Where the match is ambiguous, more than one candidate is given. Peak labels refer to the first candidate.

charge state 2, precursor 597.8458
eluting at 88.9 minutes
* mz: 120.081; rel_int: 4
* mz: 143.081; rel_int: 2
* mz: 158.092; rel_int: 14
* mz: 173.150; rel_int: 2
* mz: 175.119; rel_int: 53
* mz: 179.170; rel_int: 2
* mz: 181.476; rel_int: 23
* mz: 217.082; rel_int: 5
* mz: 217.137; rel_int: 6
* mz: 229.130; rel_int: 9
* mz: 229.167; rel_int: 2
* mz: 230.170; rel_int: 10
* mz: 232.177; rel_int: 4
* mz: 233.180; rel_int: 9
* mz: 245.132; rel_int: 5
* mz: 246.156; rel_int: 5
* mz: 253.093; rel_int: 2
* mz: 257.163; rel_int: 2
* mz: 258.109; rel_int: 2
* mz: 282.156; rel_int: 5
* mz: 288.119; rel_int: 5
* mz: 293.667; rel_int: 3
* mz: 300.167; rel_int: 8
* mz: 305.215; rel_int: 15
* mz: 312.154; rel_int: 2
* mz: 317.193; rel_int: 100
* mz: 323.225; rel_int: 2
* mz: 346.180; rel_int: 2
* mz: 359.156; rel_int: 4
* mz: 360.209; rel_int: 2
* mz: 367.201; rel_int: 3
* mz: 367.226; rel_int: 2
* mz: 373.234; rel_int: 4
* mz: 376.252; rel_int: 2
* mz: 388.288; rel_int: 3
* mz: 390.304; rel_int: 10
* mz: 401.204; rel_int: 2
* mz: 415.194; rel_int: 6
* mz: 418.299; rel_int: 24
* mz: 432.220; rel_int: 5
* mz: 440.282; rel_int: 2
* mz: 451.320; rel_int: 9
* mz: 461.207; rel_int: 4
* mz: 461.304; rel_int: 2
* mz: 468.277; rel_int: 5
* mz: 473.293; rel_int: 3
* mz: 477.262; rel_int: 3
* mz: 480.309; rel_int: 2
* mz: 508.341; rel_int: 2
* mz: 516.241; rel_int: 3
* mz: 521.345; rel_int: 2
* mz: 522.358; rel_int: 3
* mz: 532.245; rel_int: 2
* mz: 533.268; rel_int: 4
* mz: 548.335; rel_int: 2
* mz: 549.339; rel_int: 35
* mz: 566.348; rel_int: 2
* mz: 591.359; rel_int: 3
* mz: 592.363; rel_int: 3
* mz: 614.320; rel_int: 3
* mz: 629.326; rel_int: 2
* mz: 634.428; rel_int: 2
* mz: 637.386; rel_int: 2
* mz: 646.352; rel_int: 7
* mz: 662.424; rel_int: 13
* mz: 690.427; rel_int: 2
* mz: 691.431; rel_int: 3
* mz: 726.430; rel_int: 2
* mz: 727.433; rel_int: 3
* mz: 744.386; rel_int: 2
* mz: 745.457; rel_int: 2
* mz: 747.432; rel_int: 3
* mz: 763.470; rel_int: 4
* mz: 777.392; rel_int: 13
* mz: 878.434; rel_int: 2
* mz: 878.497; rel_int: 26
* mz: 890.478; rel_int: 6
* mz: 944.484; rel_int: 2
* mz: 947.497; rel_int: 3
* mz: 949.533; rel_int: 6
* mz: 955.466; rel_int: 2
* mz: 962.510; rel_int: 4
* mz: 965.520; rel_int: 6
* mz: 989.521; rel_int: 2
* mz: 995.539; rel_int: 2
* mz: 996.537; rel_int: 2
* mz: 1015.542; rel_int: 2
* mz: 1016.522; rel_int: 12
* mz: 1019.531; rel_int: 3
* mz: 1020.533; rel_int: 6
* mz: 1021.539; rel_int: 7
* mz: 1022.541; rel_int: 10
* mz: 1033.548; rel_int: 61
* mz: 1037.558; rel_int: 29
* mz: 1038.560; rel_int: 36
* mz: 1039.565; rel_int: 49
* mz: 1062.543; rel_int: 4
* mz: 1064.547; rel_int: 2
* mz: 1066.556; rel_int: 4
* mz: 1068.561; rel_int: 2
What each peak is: 175.119 is y1 +R, 246.156 is y2 +A, 317.193 is y3 +A, 432.220 is y4 +D, 533.268 is y5 +T, 646.352 is y6 +I, 777.392 is y7 +M, 418.299 is b1 +[TMTpro]-L, 549.339 is b2 +M, 662.424 is b3 +I, 763.470 is b4 +T, 878.497 is b5 +D, 949.533 is b6 +A, 158.092 is y1-NH3, 229.130 is y2-NH3, 300.167 is y3-NH3, 415.194 is y4-NH3, 516.241 is y5-NH3, 629.326 is y6-NH3, 745.457 is b4-H2O, 390.304 is a1, 521.345 is a2, 634.428 is a3, 143.081 is int AA, 217.082 is int TD, 217.137 is int MI-CO, 245.132 is int MI, 258.109 is int DAA, 288.119 is int TDA, 346.180 is int MIT, 359.156 is int TDAA, 401.204 is int ITDA, 461.207 is int MITD, 305.215 is tag ion
Top candidate: [TMTpro]-LMITDAAR 0.99
Modifications: a TMTpro tag on the N-terminus | Calculated mass: 1193.6763 Da | Backbone bonds with an ion: 7 of 7 | Neutral mass: 1193.677 Da

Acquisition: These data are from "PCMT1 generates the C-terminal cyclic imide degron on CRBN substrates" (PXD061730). The study covers Homo sapiens and Mus musculus. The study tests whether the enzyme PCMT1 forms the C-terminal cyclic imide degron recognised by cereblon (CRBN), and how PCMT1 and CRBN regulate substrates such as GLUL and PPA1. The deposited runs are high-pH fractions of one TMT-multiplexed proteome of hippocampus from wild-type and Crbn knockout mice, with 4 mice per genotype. Recorded for this sample: run type: fraction series; material: hippocampus; tmt channels: wild type and Crbn knockout mice (4 each); fraction: 14. Proteins were proteolysed with trypsin. Acquisition: HCD on Orbitrap Eclipse.